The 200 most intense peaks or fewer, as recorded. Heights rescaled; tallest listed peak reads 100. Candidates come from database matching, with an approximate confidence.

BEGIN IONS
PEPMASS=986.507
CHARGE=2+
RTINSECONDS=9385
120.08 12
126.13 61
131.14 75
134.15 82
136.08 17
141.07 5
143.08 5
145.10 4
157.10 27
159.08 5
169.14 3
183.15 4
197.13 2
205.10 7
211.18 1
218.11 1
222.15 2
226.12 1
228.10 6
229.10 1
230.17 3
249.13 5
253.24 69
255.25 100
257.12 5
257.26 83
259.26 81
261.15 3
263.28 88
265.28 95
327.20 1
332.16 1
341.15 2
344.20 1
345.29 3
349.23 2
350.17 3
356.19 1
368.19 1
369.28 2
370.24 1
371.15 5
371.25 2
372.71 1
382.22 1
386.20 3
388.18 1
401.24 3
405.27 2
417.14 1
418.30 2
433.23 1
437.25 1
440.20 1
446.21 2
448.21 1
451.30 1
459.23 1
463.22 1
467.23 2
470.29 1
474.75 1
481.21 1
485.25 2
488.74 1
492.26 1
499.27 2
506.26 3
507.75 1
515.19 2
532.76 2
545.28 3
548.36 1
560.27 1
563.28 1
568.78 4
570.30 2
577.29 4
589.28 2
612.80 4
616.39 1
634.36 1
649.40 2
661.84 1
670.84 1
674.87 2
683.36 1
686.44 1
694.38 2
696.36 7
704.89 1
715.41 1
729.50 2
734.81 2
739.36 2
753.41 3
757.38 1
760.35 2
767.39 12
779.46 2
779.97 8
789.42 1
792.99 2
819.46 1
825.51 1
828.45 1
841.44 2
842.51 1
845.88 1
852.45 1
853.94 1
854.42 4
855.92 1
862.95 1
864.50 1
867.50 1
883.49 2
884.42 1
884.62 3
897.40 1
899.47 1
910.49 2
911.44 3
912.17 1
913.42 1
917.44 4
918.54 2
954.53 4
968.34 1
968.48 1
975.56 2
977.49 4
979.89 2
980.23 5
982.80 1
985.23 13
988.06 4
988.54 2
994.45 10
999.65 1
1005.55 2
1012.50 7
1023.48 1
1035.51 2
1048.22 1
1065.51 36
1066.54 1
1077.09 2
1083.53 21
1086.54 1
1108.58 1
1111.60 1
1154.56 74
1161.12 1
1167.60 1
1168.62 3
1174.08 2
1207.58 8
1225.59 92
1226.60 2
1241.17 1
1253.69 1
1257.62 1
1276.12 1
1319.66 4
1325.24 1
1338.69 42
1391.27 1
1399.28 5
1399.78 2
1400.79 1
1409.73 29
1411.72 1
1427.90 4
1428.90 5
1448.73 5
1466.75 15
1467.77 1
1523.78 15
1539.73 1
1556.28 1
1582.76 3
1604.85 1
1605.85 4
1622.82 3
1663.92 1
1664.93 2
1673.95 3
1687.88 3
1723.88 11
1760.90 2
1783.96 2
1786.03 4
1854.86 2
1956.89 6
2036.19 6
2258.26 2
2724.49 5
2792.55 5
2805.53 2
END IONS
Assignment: (tmtpro)-EDFASGTAAALAGGVTMV, probability 0.99
Chemical formula: C79[13C]7H139N19[15N]2O29S; Calculated mass: 1970.9944 Da; Share of listed intensity explained: 41%; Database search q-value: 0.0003
Matched peaks: 120.08: F immonium; 126.13: reporter ion; 131.14: reporter ion; 134.15: reporter ion; 249.13: y2; 327.20: int(AAAL); 332.16: y3-H2O; 350.17: y3; 506.26: y5; 545.28: y6-H2O; 563.28: y6; 696.36: b3; 767.39: b4; 854.42: b5; 911.44: b6; 977.49: parent-H2O++; 1012.50: b7; 1065.51: b8-H2O; 1083.53: b8; 1154.56: b9; 1207.58: b10-H2O; 1225.59: b10; 1226.60: b10 M+1; 1338.69: b11; 1409.73: b12; 1448.73: b13-H2O; 1466.75: b13; 1523.78: b14; 1604.85: b15-H2O; 1622.82: b15; 1723.88: b16

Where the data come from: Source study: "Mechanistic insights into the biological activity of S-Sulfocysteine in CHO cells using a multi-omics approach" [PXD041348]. The sample originates from Cricetulus griseus. Digestion was done with trypsin. The mass spectrometer used for acquisition was timsTOF Pro.